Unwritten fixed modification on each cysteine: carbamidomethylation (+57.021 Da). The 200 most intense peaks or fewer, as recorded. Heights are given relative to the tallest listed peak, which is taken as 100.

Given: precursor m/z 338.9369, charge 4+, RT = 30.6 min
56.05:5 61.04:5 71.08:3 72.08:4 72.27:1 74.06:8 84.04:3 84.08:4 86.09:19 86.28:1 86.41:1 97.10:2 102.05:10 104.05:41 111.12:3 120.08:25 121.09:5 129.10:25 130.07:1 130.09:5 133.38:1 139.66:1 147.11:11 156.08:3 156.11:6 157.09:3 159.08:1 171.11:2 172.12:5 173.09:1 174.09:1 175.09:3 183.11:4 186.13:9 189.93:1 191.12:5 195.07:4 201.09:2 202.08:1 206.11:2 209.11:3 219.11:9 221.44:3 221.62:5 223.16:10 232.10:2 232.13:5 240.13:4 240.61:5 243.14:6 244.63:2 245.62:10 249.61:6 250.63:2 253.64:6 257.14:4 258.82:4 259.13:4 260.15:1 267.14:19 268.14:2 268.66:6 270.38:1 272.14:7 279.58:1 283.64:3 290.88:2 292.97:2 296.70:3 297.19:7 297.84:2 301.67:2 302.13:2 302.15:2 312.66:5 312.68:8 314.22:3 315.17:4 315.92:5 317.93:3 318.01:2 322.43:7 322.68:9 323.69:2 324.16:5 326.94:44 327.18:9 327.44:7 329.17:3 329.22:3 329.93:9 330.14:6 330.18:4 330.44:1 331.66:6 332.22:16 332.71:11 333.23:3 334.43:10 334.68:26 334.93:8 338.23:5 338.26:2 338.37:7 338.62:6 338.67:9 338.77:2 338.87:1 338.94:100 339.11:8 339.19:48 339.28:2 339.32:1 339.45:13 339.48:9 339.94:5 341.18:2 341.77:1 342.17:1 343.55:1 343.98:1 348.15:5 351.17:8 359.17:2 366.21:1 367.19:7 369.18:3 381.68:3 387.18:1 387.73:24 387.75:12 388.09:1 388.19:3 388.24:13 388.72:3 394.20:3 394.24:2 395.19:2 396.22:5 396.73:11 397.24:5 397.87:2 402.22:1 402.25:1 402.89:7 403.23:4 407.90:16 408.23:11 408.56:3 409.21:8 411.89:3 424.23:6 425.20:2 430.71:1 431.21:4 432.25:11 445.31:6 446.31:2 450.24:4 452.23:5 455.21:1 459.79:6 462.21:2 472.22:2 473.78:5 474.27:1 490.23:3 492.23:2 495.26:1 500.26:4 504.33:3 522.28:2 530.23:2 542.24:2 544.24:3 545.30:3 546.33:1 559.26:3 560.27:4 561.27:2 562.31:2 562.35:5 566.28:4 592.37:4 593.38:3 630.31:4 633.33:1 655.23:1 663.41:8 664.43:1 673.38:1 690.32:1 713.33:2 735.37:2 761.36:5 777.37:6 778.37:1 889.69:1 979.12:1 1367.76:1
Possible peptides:
- MKETAEAFLGKK | 0.99
Modified residues: none
Formula: C60H101N15O18S
Precursor mass error: +1.1 ppm
Intensity explained: 28%
Protein match: Luminal-binding protein 5 (L484_007819, W9RWI9)
Measured neutral mass: 1351.718 Da
Order not fixed by the main ion series: K2-T4, G10-K11
Fragment matches: 104.05 immonium M, 334.68 p-NH3++++, 120.08 immonium F, 387.73 y7-H2O++, 86.09 immonium L/I, 407.90 y11+++, 332.22 y3, 432.25 y8++, 396.73 y7++, 147.11 y1, 223.16 y4++, 334.43 p-H2O++++, 102.05 immonium E, 245.62 b4++, 663.41 y6, 74.06 y1++, 272.14 b5-H2O++, 445.31 y4, 330.14 internal-EAF-H2O, 130.09 y1-NH3, 473.78 y9-H2O++, 348.15 internal-EAF, 761.36 b7, 84.08 immonium K-NH3, 592.37 y5, 296.70 y5++, 84.04 immonium E-H2O, 333.23 y3 isotope, 490.23 b4, 544.24 b5-NH3, 472.22 b4-H2O, 446.31 y4 isotope, 323.69 y6-NH3++

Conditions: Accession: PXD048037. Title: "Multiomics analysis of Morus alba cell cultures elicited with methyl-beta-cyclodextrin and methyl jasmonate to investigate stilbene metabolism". organism=Morus alba. Digestion was done with trypsin. Note that the data were acquired on 6550 iFunnel Q-TOF LC/MS with CID fragmentation.